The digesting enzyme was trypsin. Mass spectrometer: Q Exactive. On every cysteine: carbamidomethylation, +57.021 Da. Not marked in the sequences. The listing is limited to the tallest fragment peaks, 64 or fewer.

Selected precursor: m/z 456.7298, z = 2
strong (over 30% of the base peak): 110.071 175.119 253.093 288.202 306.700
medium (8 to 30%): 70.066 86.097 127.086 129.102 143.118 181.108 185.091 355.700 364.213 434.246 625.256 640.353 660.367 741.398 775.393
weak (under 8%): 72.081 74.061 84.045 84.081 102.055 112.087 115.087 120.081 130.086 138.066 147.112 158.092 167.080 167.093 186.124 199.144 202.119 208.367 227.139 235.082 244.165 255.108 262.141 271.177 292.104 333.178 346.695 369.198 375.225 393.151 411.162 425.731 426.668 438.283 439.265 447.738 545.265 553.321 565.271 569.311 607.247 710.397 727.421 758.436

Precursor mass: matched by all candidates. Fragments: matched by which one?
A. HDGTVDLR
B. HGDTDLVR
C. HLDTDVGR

Answer: A, HDGTVDLR. Matched b and y ions stand at 7 for A, 3 for B and 2 for C.

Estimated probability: 0.99
Ion assignments: {"175.119": "y1 +R", "288.202": "y2 +L", "660.367": "y6", "775.393": "y7 +D", "253.093": "b2 +HD", "411.162": "b4 +GT", "625.256": "b6 +VD", "158.092": "y1-NH3", "271.177": "y2-NH3", "235.082": "b2-H2O", "292.104": "b3-H2O", "393.151": "b4-H2O", "607.247": "b6-H2O", "72.081": "immonium V", "74.061": "immonium T", "86.097": "immonium L/I", "110.071": "immonium H", "112.087": "immonium R-NH3"}